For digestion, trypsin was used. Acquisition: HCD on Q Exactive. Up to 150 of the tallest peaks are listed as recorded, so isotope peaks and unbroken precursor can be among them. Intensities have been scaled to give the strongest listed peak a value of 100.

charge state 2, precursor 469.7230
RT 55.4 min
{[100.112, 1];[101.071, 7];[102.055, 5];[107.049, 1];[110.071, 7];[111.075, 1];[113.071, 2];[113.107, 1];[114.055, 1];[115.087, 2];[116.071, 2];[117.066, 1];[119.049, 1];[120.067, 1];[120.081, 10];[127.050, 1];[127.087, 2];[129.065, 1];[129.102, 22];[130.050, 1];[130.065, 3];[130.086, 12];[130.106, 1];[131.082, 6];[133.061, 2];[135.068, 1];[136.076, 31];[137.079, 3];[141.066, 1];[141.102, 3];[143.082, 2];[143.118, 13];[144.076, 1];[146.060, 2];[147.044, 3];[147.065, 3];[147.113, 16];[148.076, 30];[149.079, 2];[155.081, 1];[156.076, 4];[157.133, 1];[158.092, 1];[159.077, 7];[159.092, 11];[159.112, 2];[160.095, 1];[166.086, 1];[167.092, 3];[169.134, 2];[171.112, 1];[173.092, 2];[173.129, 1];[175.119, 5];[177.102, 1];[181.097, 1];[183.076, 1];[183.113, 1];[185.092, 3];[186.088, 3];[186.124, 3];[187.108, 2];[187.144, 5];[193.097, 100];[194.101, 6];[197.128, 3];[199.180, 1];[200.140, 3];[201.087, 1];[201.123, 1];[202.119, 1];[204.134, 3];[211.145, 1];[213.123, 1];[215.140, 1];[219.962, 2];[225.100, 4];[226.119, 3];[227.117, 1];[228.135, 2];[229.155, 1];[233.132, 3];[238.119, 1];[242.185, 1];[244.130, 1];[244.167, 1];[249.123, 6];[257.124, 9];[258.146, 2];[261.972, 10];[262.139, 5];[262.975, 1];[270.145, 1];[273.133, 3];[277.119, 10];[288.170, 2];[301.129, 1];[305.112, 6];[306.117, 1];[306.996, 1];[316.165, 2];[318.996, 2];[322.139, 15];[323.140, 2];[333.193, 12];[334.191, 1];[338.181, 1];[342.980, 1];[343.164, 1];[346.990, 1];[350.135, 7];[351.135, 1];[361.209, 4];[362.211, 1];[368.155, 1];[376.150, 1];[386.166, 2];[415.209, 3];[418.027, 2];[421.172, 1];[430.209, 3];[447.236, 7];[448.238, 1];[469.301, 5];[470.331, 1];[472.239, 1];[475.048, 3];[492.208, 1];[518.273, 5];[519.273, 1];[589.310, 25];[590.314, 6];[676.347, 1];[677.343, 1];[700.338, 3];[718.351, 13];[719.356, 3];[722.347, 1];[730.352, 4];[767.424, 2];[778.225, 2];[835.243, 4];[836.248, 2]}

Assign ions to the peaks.
147.113 y1
333.193 y2
447.236 y3
518.273 y4
589.310 y5
718.351 y6
350.135 b2
421.172 b3
492.208 b4
129.102 y1-H2O
130.086 y1-NH3
316.165 y2-NH3
430.209 y3-NH3
700.338 y6-H2O
193.097 a1
322.139 a2
115.087 int(AA-CO)
143.082 int(AA)
158.092 int(AN-CO)
173.092 int(EA-CO)
183.076 int(EA-H2O)
186.088 int(AN)
201.087 int(EA)
257.124 int(AAN)
273.133 int(NW-CO)
301.129 int(NW)
386.166 int(EAAN)
102.055 Imm-E
136.076 Imm-Y
159.092 Imm-W
137.079 Imm-Y 13C
160.095 Imm-W 13C
194.101 a1 13C
323.140 a2 13C
351.135 b2 13C
448.238 y3 13C
519.273 y4 13C
590.314 y5 13C
719.356 y6 13C

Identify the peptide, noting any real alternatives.
[Carbamidomethyl]-YEAANWK (85%); else something unlisted (15%)

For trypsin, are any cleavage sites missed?
No, none.

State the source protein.
Proteasome subunit alpha type-6 (PSMA6, P60900), residues 96 to 102.